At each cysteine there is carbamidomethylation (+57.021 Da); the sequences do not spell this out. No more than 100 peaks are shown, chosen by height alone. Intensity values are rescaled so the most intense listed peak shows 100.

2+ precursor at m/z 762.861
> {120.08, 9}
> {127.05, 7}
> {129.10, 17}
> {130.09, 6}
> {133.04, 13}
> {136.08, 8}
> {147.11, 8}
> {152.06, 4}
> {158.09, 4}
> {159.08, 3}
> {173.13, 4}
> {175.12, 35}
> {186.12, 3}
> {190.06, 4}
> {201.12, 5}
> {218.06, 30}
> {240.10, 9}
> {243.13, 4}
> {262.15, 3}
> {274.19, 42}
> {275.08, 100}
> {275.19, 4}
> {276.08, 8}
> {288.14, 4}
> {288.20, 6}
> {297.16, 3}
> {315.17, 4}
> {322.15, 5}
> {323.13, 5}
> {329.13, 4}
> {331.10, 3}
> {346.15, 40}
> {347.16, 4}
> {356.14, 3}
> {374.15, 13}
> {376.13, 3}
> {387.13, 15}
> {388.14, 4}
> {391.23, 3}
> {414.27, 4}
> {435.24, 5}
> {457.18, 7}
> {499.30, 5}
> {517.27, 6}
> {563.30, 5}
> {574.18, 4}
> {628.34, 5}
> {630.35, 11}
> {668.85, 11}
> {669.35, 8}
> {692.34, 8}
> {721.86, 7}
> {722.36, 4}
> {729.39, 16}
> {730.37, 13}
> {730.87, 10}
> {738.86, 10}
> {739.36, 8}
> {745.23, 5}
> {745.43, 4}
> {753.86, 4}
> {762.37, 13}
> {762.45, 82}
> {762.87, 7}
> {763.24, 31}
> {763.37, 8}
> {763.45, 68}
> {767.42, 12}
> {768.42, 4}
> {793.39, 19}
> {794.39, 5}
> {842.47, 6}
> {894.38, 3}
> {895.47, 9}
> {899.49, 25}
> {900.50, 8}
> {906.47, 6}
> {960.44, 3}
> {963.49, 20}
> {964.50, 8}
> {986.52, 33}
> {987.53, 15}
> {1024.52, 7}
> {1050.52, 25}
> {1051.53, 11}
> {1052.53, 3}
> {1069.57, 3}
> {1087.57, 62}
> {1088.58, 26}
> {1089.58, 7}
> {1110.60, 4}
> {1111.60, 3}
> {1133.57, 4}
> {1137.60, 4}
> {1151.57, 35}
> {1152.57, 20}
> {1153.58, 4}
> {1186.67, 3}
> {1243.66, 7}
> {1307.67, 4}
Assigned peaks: 275.08 b3 | 1087.57 y10-CH4SO | 346.15 a4 | 1151.57 y10 | 175.12 y1 | 986.52 y9-CH4SO | 218.06 b2 | 1088.58 y10-CH4SO M+1 | 899.49 y8-CH4SO | 1050.52 y9 | 1152.57 y10 M+1 | 963.49 y8 | 793.39 y6 | 729.39 y6-CH4SO | 987.53 y9-CH4SO M+1 | 133.04 a1 | 374.15 b4 | 1051.53 y9 M+1 | 900.50 y8-CH4SO M+1 | 964.50 y8 M+1 | 692.34 y5 | 276.08 b3 M+1 | 457.18 b5-H2O | 1089.58 y10-CH4SO M+2 | 1243.66 y12-CH4SO | 906.47 y7 | 842.47 y7-CH4SO | 322.15 y2 | 563.30 y4 | 435.24 y3 | 794.39 y6 M+1 | 499.30 y4-CH4SO | 628.34 y5-CH4SO | 1307.67 y12 | 190.06 a2 | 1153.58 y10 M+2 | 158.09 y1-NH3 | 315.17 int. GGVT | 753.86 parent-H2O^2 | 347.16 a4 M+1 | 1133.57 y10-H2O | 1052.53 y9 M+2
Peptide matches:
1. CGGVTSGLTEQLM[+15.9949]R, almost certain, 99%
Modified residues: oxidation on M13
Molecular formula: C60H105N19O23S2
Matched intensity: 54%
Organism: Homo sapiens
Peptide ends: one end was not made by the enzyme

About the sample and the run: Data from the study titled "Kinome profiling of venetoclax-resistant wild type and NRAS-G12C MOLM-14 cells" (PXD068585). This sample is of Homo sapiens origin. Recorded for this sample: strain: MOLM-14; material: cells; genotype: NRAS G12C; extract: multiplexed kinase inhibitor bead enrichment. The proteins underwent trypsin digestion. Which instrument and fragmentation? Q Exactive HF and HCD.